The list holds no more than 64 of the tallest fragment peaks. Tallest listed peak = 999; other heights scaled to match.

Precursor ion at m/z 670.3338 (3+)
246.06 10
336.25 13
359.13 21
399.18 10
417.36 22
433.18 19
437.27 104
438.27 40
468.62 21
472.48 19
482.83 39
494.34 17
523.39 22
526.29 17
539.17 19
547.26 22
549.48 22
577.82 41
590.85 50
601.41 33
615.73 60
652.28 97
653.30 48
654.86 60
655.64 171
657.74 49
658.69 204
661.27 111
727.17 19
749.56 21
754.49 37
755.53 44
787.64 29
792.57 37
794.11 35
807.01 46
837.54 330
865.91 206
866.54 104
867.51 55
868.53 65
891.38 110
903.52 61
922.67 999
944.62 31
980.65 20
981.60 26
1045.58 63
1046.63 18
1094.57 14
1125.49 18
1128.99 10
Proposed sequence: K(+8.01)PAALNM(+15.99)DVTDDGHAIGLF
How sure: 85%
Other candidates: anything else (15%)
Modifications: a heavy SILAC label on K1 and oxidation on M7
Mass error: -1.0 ppm
Cleavages seen: 6 of 18
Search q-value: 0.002
Precursor neutral mass: 2007.980 Da
Residues the ladder does not order: K1-D8, D11-G13, H14-I16, G17-L18
Fragment ions:
657.74 y6
837.54 b16^2
865.91 b8
922.67 b18^2
944.62 y9
1045.58 y10
1046.63 y10 M+1

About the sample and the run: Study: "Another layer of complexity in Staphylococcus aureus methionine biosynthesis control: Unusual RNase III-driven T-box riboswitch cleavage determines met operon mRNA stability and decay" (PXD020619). The sample was sourced from Staphylococcus aureus subsp. aureus str. Newman. Sample details: strain: Newman; material: cells; medium: chemically defined medium without methionine; treatment: methionine addition after methionine deprivation; dose: 10 mM methionine. The peptides come from proteins digested with trypsin. Fragment masses are of low resolution, good to about 0.5 m/z.